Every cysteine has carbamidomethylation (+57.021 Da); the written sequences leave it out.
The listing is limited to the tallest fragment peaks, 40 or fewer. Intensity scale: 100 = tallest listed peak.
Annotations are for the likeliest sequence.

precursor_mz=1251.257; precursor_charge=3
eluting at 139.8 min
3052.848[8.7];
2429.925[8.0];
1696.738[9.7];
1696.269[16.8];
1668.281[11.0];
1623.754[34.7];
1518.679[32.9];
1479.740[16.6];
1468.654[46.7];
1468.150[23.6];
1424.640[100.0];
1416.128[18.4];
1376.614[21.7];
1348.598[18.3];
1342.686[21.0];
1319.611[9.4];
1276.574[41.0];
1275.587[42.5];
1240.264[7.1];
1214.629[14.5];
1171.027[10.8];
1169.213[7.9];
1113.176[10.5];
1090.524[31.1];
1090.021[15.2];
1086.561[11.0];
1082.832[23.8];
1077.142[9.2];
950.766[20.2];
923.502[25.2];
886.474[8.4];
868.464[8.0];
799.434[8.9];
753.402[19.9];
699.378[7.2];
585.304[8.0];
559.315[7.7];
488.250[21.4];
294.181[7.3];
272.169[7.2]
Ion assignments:
y2	272.169
b5-H2O	488.250
y5	559.315
b6-H2O	585.304
y7	753.402
b8-H2O	799.434
b9-H2O	886.474
y9	923.502
y10	1086.561
y19++	1090.021
y19++ isotope	1090.524
y11	1214.629
y23++	1275.587
y12	1342.686
y27-NH3++	1416.128
y27++	1424.640
y28++	1468.150
y28++ isotope	1468.654
y13	1479.740
y29++	1518.679
y31++	1623.754
Candidate sequences:
#1 FTLGSPLTSPGGSPGGCPGEETWHQQYGLGHSLSPR, 0.90
Modifications: only the fixed ones
Share of listed intensity explained: 67%
Backbone bonds with an ion: 14 of 35
Protein: Nuclear factor of activated T-cells, cytoplasmic 3 (NFATC3, Q12968)
Residues: 203-238
Organism: Homo sapiens

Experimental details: The sample originates from Homo sapiens. Recorded for this sample: strain: K562; treatment: none (nuclear proteome); extract: nuclear extract, FASP digest; method: label-free, SAX fractionation; fraction: SAX pH 5. The digest was prepared with trypsin. Fragmentation was carried out by HCD.